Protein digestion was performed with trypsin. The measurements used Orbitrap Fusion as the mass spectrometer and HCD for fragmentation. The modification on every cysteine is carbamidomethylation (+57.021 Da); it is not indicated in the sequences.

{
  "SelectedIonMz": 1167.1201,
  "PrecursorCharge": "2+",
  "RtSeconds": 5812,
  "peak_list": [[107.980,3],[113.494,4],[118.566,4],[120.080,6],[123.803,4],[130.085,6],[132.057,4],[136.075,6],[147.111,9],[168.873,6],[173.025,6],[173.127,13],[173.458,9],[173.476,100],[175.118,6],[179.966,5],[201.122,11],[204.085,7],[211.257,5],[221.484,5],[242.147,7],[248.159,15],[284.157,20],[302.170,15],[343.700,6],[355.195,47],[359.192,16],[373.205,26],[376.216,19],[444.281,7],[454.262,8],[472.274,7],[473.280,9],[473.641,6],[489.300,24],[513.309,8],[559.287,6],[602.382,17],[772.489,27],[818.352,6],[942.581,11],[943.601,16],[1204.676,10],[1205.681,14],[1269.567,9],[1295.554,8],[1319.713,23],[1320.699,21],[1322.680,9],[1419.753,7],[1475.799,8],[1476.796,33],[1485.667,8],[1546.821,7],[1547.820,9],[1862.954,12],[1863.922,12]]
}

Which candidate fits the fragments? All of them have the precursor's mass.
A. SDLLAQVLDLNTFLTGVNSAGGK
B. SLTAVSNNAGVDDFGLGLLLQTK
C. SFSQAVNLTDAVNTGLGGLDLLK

B, i.e. SLTAVSNNAGVDDFGLGLLLQTK.

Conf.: confident
Matched peaks:
120.080  immonium F
130.085  y1-NH3+
147.111  y1+
173.127  a2+
201.122  b2+
242.147  internal LQ
248.159  y2+
284.157  b3-H2O+
302.170  b3+
355.195  b4-H2O+
359.192  y3-NH3+
373.205  b4+
376.216  y3+
444.281  a5+
454.262  b5-H2O+
472.274  b5+
489.300  y4+
602.382  y5+
772.489  y7+
942.581  y9+
1204.676  y11+
1205.681  y11+ 13C
1319.713  y12+
1475.799  y14+
1546.821  y15+
1547.820  y15+ 13C